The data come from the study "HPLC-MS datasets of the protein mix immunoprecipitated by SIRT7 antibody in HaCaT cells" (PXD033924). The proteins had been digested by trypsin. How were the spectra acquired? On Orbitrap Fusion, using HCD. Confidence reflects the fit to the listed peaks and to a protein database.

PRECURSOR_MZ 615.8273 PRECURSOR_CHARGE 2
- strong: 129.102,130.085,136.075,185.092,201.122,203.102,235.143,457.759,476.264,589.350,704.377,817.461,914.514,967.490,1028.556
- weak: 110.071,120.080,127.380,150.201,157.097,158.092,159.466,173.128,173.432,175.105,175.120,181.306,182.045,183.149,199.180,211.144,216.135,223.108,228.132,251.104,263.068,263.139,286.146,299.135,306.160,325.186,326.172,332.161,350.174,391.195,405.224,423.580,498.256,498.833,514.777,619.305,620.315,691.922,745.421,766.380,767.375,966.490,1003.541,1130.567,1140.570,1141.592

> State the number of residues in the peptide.
The peptide has 11 residues.

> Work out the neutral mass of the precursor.
Computed: 1229.640 Da. Method: (m/z − 1.00728) × 2.

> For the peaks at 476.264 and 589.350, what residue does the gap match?
Between the peaks lies a gap of 113.086, matching leucine or isoleucine (L/I), for which the residue mass is 113.084.

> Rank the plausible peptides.
TTNPLDLAVMR, 99%

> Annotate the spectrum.
  175.120 y1
  306.160 y2
  405.224 y3
  476.264 y4
  589.350 y5
  704.377 y6
  817.461 y7
  914.514 y8
  457.759 y8++
  1028.556 y9
  514.777 y9++
  203.102 b2
  158.092 y1-NH3
  185.092 b2-H2O
  299.135 b3-H2O
  175.105 a2
  183.149 internal PL-CO
  211.144 internal PL
  325.186 internal NPL
  326.172 internal PLD

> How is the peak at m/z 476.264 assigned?
The ion observed at m/z 476.264 is y4. It represents the last 4 residues (AVMR), charge 1+.

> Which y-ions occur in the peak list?
y1, y2, y3, y4, y5, y6, y7, y8 and y9.